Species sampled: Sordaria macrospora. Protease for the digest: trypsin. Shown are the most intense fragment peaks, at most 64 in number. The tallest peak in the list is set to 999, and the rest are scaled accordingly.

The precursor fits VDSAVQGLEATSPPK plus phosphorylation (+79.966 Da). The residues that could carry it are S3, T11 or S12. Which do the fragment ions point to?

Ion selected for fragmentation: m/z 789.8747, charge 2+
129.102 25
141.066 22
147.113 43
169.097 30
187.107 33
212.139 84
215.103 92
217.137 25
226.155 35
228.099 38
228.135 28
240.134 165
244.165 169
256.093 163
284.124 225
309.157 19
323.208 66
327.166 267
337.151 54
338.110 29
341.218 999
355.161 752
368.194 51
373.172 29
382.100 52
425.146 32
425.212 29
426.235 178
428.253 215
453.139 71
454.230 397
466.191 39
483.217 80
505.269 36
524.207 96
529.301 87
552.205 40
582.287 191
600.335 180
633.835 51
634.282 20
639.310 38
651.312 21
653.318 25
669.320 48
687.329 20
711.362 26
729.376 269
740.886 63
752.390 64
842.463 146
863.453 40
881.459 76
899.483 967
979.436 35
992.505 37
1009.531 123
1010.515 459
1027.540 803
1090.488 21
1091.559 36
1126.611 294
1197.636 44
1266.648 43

VDS[+79.9663]AVQGLEATSPPK, modified at S3. Evidence: y9 at 899.483, y10 at 1027.540 and y11 at 1126.611. Fits S3. Does not fit T11. Evidence: y9 at 899.483, y10 at 1027.540 and y11 at 1126.611. Fits S3. Does not fit S12.

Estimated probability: 99%
Labelled peaks: 147.113 is y1, 244.165 is y2, 341.218 is y3, 428.253 is y4, 529.301 is y5, 600.335 is y6, 729.376 is y7, 842.463 is y8, 899.483 is y9, 1027.540 is y10, 1126.611 is y11, 215.103 is b2, 382.100 is b3, 453.139 is b4, 552.205 is b5, 129.102 is y1-H2O, 226.155 is y2-H2O, 323.208 is y3-H2O, 711.362 is y7-H2O, 1009.531 is y10-H2O, 1010.515 is y10-NH3, 505.269 is y10-H2O++, 633.835 is y13-H3PO4++, 284.124 is b3-H3PO4, 355.161 is b4-H3PO4, 454.230 is b5-H3PO4, 582.287 is b6-H3PO4, 639.310 is b7-H3PO4, 752.390 is b8-H3PO4, 187.107 is a2, 425.146 is a4, 740.886 is precursor-H3PO4++, 228.135 is int. VQ, 338.110 is int. S[+79.9663]AV